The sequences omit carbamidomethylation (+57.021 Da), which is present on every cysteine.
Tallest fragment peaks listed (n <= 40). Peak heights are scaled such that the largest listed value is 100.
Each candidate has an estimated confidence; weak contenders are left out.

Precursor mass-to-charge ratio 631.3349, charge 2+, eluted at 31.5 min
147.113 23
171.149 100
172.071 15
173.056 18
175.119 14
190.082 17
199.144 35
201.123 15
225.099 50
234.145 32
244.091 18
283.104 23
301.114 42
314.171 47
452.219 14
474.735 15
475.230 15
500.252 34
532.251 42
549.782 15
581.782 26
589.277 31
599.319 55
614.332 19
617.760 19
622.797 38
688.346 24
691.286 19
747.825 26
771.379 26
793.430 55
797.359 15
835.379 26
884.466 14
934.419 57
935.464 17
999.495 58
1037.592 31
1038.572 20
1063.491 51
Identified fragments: 175.119 = y1 +R | 793.430 = y7 | 452.219 = b10(2+)
Likeliest peptide: GPGGTVPEAHLAR (90%)
Theoretical neutral mass: 1260.6575 Da | Backbone bonds with an ion: 3 of 12 | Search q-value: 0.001 | From protein: Myoferlin (MYOF, F1N3I4) | Protein positions: 167-179 | Measured neutral mass: 1260.655 Da | Stretches of unproven order: G1-V6, P7-H10, L11-A12
Likely co-fragmented peptide: VVDLM[Oxidation]VHM[Oxidation]ASK, charge 2, m/z 631.32; its peaks: 147.113 = y1 | 199.144 = b2 | 234.145 = y2 | 314.171 = b3 | 589.277 = y5 | 688.346 = y6 | 835.379 = y7 | 1063.491 = y9

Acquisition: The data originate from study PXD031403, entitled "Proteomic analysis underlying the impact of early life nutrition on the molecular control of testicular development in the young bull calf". The specimen is from Bos taurus. Conditions of this sample: material: testes parenchyma. Digestion enzyme: trypsin. Spectra from Q Exactive, fragmentation method HCD.